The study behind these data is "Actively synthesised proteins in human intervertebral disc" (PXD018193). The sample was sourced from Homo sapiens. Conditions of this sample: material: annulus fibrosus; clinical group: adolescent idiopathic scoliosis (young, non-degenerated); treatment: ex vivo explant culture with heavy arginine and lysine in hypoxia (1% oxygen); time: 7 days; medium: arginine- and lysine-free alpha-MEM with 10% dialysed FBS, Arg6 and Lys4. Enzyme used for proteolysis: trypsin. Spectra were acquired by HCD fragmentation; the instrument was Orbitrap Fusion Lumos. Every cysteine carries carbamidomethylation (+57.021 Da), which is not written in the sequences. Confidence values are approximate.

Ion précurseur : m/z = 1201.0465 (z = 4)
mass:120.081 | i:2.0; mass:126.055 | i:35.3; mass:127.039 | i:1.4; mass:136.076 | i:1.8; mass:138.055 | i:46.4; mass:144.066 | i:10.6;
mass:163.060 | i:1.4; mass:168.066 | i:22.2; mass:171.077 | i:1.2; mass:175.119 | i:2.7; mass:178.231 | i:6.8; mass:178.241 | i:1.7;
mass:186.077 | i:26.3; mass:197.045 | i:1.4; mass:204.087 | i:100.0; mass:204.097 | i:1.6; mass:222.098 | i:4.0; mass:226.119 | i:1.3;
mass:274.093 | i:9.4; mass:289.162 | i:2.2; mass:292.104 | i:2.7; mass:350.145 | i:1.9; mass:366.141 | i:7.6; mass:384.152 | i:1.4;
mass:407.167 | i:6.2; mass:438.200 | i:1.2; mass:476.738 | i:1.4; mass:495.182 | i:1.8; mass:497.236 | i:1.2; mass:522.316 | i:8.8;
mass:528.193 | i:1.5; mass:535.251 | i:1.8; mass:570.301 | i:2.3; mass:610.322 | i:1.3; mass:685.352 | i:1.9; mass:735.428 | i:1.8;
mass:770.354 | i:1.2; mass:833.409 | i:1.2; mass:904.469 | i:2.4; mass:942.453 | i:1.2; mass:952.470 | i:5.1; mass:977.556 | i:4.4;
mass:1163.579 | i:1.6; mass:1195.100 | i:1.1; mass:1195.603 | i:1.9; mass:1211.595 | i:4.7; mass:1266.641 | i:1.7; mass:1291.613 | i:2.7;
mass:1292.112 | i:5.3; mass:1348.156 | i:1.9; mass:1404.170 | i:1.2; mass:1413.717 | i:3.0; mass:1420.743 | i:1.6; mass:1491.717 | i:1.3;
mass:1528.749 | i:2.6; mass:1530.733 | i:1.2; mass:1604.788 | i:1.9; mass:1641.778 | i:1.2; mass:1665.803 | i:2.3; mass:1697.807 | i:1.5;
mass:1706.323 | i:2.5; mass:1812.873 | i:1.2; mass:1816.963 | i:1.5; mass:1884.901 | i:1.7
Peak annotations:
y1+ +R 175.119
y4+ +PHL 522.316
y6+ +NV 735.428
y8+ +LE 977.556
y11+ +SSD 1266.641
y12+ +F 1413.717
y13+ +D 1528.749
y14+ +H 1665.803
y14++ 833.409
y15+ +F 1812.873
y16++ +A 942.453
y21++ 1211.595
y22++ +C 1291.613
y23++ +I 1348.156
b5-NH3+ 497.236
b6-NH3+ 610.322
b7-NH3+ 770.354
HexNAc fragment oxonium 138.055
HexNAc fragment oxonium 144.066
HexNAc-2H2O oxonium 168.066
HexNAc-H2O oxonium 186.077
HexNAc oxonium 204.087
HexHexNAc oxonium 366.141
Hex2HexNAc oxonium 528.193
Y0++ 1604.788
Y1++ 1706.323
imm F 120.081
y22++ iso1 1292.112
Proposed sequence: INGTQICPNDLVAFHDFSSDLENVPHLR plus an N-glycan near 1591 Da; its composition is open, taking the precursor as the M+2 isotope peak
Reliability: fairly confident
Alternative assignments: none found